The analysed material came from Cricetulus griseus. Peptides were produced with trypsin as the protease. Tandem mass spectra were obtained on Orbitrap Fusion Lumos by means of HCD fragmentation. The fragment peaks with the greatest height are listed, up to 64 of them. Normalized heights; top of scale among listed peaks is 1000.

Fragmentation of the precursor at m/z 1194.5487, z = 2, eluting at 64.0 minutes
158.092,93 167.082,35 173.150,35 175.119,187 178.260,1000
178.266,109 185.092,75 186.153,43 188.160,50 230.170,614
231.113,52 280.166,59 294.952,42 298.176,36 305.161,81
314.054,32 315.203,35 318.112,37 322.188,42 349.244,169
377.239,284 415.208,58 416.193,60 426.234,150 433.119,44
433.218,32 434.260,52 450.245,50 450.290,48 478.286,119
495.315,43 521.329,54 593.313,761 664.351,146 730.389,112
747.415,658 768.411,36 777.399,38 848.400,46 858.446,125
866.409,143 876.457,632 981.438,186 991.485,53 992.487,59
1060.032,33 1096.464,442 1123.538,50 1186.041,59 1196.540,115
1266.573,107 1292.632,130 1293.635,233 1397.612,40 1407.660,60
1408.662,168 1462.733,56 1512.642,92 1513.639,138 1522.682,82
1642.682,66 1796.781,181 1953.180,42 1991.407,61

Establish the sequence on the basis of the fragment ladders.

The neutral mass of the precursor (m/z 1194.5487, 2+) is 2387.083 Da.

Start at 19.018 (water plus a proton) and follow the y series from the C-terminus:
y1 175.119: +156.101 = R
y2 322.188: +147.069 = F
y3 450.245: +128.057 = Q
y ion 747.415: +297.170 = a gap of unknown composition
y ion 876.457: +129.042 = E
y ion 991.485: +115.028 = D
y ion 1292.632: +301.147 = a gap of unknown composition
y ion 1407.660: +115.028 = D
y ion 1522.682: +115.022 = D
Delta (MH+ - last y): 865.41 = a gap of unknown composition

b ions: N-terminus first, starting mass one proton (1.007):
b1 377.239: +376.232 = F with the terminal +229.16
b2 478.286: +101.047 = T
b3 593.313: +115.027 = D
b4 664.351: +71.038 = A
b6 866.409: +202.058 = a gap that may be A + M, or D + S (this step gives no order)
b7 981.438: +115.029 = D
b8 1096.464: +115.026 = D
b10 1266.573: +170.109 = a gap that may be A + V, or G + L/I (this step gives no order)
b11 1397.612: +131.039 = M
b12 1512.642: +115.030 = D

Result: (tmt)-FTDA[202.058]DD[170.109]MDE[297.170]QFR, incomplete where a mass is shown.

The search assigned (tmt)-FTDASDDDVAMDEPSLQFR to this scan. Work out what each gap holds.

202.058: SD, 202.059 by calculation
170.109: VA, 170.106 by calculation
297.170: PSL, 297.169 by calculation
Its calculated mass is 2387.079 Da, and the precursor gives 2387.083.

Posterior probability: 0.99
Fragment matches: 158.092 is y1-NH3, 167.082 is PS-H2O internal, 175.119 is y1, 185.092 is PS internal, 230.170 is cleaved tag, 280.166 is PSL-H2O internal, 298.176 is PSL internal, 305.161 is y2-NH3, 318.112 is AMD internal, 322.188 is y2, 349.244 is a1, 377.239 is b1, 426.234 is PSLQ internal, 433.119 is SDDD internal, 433.218 is y3-NH3, 450.245 is y3, 450.290 is a2, 478.286 is b2, 593.313 is b3, 664.351 is b4, 730.389 is y6-NH3, 747.415 is y6, 848.400 is b6-H2O, 858.446 is y7-H2O, 866.409 is b6, 876.457 is y7, 981.438 is b7, 991.485 is y8, 992.487 is y8 M+1, 1096.464 is b8, 1186.041 is parent-NH3++, 1266.573 is b10, 1292.632 is y11, 1397.612 is b11, 1407.660 is y12, 1512.642 is b12, 1513.639 is b12 M+1, 1522.682 is y13